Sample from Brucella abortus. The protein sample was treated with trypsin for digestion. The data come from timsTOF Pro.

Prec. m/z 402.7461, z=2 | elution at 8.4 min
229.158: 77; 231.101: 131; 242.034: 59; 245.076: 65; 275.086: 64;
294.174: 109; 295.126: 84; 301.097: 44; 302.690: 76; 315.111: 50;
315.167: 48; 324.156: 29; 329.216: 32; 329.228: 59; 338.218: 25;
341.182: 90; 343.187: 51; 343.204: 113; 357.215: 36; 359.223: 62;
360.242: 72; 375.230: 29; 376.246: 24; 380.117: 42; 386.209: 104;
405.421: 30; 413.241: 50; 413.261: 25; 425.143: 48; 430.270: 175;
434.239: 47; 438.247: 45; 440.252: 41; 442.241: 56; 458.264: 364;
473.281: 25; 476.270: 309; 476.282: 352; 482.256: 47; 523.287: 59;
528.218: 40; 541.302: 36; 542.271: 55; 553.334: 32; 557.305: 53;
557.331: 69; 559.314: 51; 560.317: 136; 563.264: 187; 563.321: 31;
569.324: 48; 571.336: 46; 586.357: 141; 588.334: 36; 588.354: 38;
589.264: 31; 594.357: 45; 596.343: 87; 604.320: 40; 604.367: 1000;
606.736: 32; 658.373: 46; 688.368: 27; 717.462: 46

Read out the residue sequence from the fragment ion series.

The precursor is at m/z 402.7461, its charge is 2+, and its neutral mass is 803.478 Da.

The y series is read from the C-terminus and starts from water plus a proton (19.018):
y? 375.230: +356.212 = a gap, not read here
y? 476.270: +101.040 = T
y? 604.367: +128.097 = K
y? 717.462: +113.095 = L/I
From: last y ion; to: whole peptide (MH+); difference: 87.02 = S

b series (read from the N-terminus; start 1.007, a proton):
b? 329.216: +328.209 = a gap, not read here
b? 430.270: +101.054 = T
b? 559.314: +129.044 = E
b? 658.373: +99.059 = V
Between the last b ion and the whole peptide (MH+ - H2O): 128.10 = K

Peptide matched to the spectrum: SLKTEVK, computed mass 803.475 Da. These steps cannot tell L from I.

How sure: almost certain, 99%
Peak labels:
229.158 → y(2)-NH3
231.101 → internal TE
294.174 → y(5)-NH3^2
302.690 → y(5)^2
329.216 → b(3)
357.215 → y(3)-H2O
359.223 → y(6)^2
375.230 → y(3)
413.241 → b(4)-NH3
430.270 → b(4)
458.264 → y(4)-H2O
476.270 → y(4)
541.302 → b(5)-H2O
559.314 → b(5)
586.357 → y(5)-H2O
604.367 → y(5)
658.373 → b(6)
717.462 → y(6)